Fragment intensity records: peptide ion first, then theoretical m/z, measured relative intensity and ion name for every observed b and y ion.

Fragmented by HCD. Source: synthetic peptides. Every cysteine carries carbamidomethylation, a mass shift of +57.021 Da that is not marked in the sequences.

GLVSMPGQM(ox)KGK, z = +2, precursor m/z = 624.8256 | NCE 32
	(147.11) 7 <y1>
	(171.11) 26 <b2>
	(204.13) 6 <y2>
	(270.18) 14 <b3>
	(332.23) 3 <y3>
	(357.21) 14 <b4>
	(381.20) 23 <y7²⁺>
	(446.72) 6 <y8²⁺>
	(479.26) 5 <y4>
	(488.25) 3 <b5>
	(490.24) 6 <y9²⁺>
	(539.77) 7 <y10²⁺>
	(596.31) 2 <y11²⁺>
	(664.34) 7 <y6>
	(761.40) 100 <y7>
	(892.44) 10 <y8>
	(979.47) 26 <y9>
	(1078.54) 6 <y10>

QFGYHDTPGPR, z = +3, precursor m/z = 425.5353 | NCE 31
	(175.12) 7 <y1>
	(213.63) 19 <y4²⁺>
	(272.17) 11 <y2>
	(329.19) 28 <y3>
	(390.19) 38 <y7²⁺>
	(426.25) 100 <y4>
	(471.73) 5 <y8²⁺>
	(473.71) 1 <b8²⁺>
	(500.24) 23 <y9²⁺>
	(527.29) 34 <y5>
	(573.77) 8 <y10²⁺>
	(642.32) 39 <y6>
	(779.38) 10 <y7>
	(999.46) 1 <y9>

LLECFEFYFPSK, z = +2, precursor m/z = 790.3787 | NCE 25
	(147.11) 5 <y1>
	(227.18) 62 <b2>
	(234.14) 9 <y2>
	(331.20) 100 <y3>
	(356.22) 20 <b3>
	(459.22) 1 <y7²⁺>
	(478.27) 47 <y4>
	(516.25) 9 <b4>
	(532.76) 1 <y8²⁺>
	(612.77) 8 <y9²⁺>
	(641.33) 24 <y5>
	(663.32) 5 <b5>
	(677.29) 19 <y10²⁺>
	(733.84) 9 <y11²⁺>
	(788.40) 27 <y6>
	(792.36) 5 <b6>
	(917.44) 29 <y7>
	(939.43) 5 <b7>
	(1064.51) 32 <y8>
	(1102.49) 7 <b8>
	(1224.54) 43 <y9>
	(1249.56) 8 <b9>
	(1353.58) 57 <y10>
	(1466.67) 4 <y11>

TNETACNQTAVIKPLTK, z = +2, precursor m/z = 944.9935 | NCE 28
	(147.11) 5 <y1>
	(216.10) 7 <b2>
	(248.16) 11 <y2>
	(345.14) 13 <b3>
	(446.19) 13 <b4>
	(458.30) 100 <y4>
	(517.23) 6 <b5>
	(586.39) 46 <y5>
	(686.88) 7 <y12²⁺>
	(699.48) 24 <y6>
	(722.40) 11 <y13²⁺>
	(772.93) 18 <y14²⁺>
	(798.54) 17 <y7>
	(837.45) 25 <y15²⁺>
	(869.58) 19 <y8>
	(894.47) 7 <y16²⁺>
	(970.63) 15 <y9>
	(1190.51) 14 <b11>
	(1212.73) 17 <y11>
	(1303.59) 15 <b12>
	(1372.76) 25 <y12>
	(1443.80) 14 <y13>

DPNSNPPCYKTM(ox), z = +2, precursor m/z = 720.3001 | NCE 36
	(166.05) 19 <y1>
	(213.09) 29 <b2>
	(267.10) 25 <y2>
	(327.13) 27 <b3>
	(395.20) 24 <y3>
	(408.17) 11 <y6²⁺>
	(414.16) 34 <b4>
	(456.70) 44 <y7²⁺>
	(513.72) 1 <y8²⁺>
	(528.20) 18 <b5>
	(558.26) 13 <y4>
	(625.26) 3 <b6>
	(815.34) 34 <y6>
	(912.40) 100 <y7>
	(1026.44) 5 <y8>
	(1045.40) 1 <b9>
	(1113.47) 4 <y9>